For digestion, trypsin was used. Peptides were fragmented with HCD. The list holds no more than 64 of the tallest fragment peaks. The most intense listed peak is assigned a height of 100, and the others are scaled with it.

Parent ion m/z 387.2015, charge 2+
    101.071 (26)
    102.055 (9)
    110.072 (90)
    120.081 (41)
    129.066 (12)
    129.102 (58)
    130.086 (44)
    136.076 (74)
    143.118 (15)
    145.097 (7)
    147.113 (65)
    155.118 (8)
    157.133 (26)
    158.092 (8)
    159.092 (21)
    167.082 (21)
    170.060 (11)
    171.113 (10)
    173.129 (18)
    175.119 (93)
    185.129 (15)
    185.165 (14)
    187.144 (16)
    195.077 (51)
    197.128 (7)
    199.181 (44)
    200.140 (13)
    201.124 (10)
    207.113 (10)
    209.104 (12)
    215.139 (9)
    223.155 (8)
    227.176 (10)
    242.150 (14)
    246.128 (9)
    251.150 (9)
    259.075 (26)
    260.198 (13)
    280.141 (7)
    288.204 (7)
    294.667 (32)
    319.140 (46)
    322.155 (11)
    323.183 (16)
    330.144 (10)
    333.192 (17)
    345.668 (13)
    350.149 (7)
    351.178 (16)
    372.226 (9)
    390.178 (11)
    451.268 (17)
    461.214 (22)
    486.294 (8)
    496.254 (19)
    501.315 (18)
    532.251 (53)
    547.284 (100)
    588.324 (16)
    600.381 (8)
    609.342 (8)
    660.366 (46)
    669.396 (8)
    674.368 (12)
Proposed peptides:
* GAIAAAHY | fair
Measured neutral mass: 772.388 Da
Labelled peaks:
y2	319.140
y3	390.178
y4	461.214
y5	532.251
b2	129.066
b3	242.150
a2	101.071
internal AAH	280.141
internal AAAH	351.178
Imm-H	110.072
Imm-Y	136.076